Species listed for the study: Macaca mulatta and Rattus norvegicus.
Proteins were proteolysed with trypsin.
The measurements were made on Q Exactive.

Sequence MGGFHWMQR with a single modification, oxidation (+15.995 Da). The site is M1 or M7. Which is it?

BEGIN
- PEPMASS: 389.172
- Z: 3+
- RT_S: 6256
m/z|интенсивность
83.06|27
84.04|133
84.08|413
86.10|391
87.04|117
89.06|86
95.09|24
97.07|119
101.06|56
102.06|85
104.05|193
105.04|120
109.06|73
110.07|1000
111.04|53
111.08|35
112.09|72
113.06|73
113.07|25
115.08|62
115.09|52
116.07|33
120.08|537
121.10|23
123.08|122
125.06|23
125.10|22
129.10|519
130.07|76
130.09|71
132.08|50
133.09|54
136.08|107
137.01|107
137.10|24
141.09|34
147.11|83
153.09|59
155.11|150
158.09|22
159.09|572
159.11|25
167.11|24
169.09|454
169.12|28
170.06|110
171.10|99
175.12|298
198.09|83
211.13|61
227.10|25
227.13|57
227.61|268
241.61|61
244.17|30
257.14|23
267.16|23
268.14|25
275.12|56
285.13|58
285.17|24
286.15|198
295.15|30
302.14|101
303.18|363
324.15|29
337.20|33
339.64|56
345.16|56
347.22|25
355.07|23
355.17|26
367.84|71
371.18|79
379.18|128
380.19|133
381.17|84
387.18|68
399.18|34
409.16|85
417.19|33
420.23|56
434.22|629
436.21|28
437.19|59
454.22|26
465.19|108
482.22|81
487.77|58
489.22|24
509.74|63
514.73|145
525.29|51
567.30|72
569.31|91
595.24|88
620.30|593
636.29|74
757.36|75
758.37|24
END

The modification lies on M1, hence M(ox)GGFHWMQR. The evidence from y5(2+) at 379.18, y3 at 434.22 and y4 at 620.30 fits M1 and not M7.

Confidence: high, 99%
Peak annotations: 175.12 (y1), 303.18 (y2), 434.22 (y3), 620.30 (y4), 757.36 (y5), 379.18 (y5(2+)), 509.74 (y8(2+)), 158.09 (y1-NH3), 285.17 (y2-H2O), 286.15 (y2-NH3), 417.19 (y3-NH3), 302.14 (y4-NH3(2+)), 198.09 (b3-CH4SO), 345.16 (b4-CH4SO), 482.22 (b5-CH4SO), 367.84 (parent-CH4SO(3+)), 257.14 (internal FH-CO), 285.13 (internal FH), 324.15 (internal HW), 399.18 (internal GGFH), 84.04 (imm. Q-NH3), 104.05 (imm. M), 110.07 (imm. H), 112.09 (imm. R-NH3), 120.08 (imm. F), 159.09 (imm. W)